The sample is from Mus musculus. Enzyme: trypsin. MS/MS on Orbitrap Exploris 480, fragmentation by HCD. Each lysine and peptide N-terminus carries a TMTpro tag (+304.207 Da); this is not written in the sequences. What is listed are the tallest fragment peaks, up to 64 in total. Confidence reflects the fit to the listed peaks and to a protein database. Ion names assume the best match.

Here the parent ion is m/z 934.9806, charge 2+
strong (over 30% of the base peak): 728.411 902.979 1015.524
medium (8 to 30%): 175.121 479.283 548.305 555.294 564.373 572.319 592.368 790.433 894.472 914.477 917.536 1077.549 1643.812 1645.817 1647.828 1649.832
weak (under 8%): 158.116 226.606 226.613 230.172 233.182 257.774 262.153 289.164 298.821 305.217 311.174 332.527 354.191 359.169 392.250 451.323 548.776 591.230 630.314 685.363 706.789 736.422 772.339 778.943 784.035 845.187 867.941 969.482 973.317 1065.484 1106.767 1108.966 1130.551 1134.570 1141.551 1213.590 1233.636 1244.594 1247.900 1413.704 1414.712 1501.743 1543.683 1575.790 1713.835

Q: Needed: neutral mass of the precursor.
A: 1867.947 Da. Working: subtract the proton mass 1.00728 from the m/z, then multiply by 2.

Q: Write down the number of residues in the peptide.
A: 15 amino acid residues.

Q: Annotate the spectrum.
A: 175.121 y1 +R; 262.153 y2 +S; 572.319 y5 +PVN; 728.411 y7 +GV; 914.477 y9 +AD; 1015.524 y10 +T; 1130.551 y11 +D; 392.250 b1 +S; 479.283 b2 +S; 592.368 b3 +L; 1141.551 b8; 359.169 y3-NH3; 555.294 y5-NH3; 1213.590 y12-CH4SO; 1413.704 y14-CH4SO; 790.433 b5-CH4SO; 1077.549 b8-CH4SO; 1134.570 b9-CH4SO; 1233.636 b10-CH4SO; 564.373 a3; 902.979 precursor-CH4SO^2+; 311.174 internal-PVN; 305.217 tag ion; 1414.712 y14-CH4SO 13C

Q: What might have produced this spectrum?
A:
1) SSLM[+15.9949]DTADGVPVNSR, probability 99%

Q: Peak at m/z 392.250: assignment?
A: m/z 392.250 is assigned as b1, that is, the first residue (S), charge 1+.

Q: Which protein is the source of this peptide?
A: Disco-interacting protein 2 homolog B (Dip2b, Q3UH60), residues 255 to 269.